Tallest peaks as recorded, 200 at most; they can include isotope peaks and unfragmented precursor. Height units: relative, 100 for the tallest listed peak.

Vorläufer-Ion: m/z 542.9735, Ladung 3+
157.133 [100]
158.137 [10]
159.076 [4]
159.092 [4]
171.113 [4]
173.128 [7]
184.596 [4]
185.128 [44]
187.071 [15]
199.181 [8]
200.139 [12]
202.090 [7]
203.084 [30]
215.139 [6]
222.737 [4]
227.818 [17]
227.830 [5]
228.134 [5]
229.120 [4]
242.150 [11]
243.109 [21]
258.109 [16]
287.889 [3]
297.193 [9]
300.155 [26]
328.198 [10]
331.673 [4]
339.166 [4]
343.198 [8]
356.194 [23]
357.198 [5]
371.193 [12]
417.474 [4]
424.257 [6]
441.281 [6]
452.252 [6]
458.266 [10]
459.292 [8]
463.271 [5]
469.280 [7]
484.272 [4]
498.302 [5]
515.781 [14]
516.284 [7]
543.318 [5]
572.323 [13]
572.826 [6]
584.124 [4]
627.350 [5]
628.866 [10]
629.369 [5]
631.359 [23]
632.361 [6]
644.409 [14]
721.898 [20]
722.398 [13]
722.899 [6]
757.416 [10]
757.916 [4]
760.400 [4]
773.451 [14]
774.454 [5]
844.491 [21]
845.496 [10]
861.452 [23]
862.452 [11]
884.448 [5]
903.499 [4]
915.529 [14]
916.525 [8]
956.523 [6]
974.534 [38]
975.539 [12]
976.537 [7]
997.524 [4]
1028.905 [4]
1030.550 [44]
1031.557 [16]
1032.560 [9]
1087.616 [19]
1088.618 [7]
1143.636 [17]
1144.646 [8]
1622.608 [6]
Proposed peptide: LAGELLDAAEGKGAAIK - 0.99
Theoretical neutral mass: 1625.8988 Da; Explained intensity: 58%; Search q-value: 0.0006; Observed mass: 1625.899 Da
Peak annotations: 157.133 -> a(2) | 158.137 -> a(2) M+1 | 159.076 -> internal GE-CO | 185.128 -> b(2) | 187.071 -> internal GE | 229.120 -> internal LD | 242.150 -> b(3) | 258.109 -> internal AGE | 300.155 -> internal GEL | 328.198 -> internal KGAA | 343.198 -> a(4) | 371.193 -> b(4) | 458.266 -> y(10)²⁺ | 459.292 -> y(5) | 484.272 -> b(5) | 515.781 -> y(11)²⁺ | 516.284 -> y(11)²⁺ M+1 | 572.323 -> y(12)²⁺ | 572.826 -> y(12)²⁺ M+1 | 628.866 -> y(13)²⁺ | 629.369 -> y(13)²⁺ M+1 | 644.409 -> y(7) | 721.898 -> y(15)²⁺ | 722.398 -> y(15)²⁺ M+1 | 722.899 -> y(15)²⁺ M+2 | 757.416 -> y(16)²⁺ | 757.916 -> y(16)²⁺ M+1 | 773.451 -> y(8) | 774.454 -> y(8) M+1 | 844.491 -> y(9) | 845.496 -> y(9) M+1 | 915.529 -> y(10) | 916.525 -> y(10) M+1 | 1030.550 -> y(11) | 1031.557 -> y(11) M+1 | 1032.560 -> y(11) M+2 | 1143.636 -> y(12) | 1144.646 -> y(12) M+1

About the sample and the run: Proteins were proteolysed with trypsin. Data were collected on Orbitrap Exploris 240.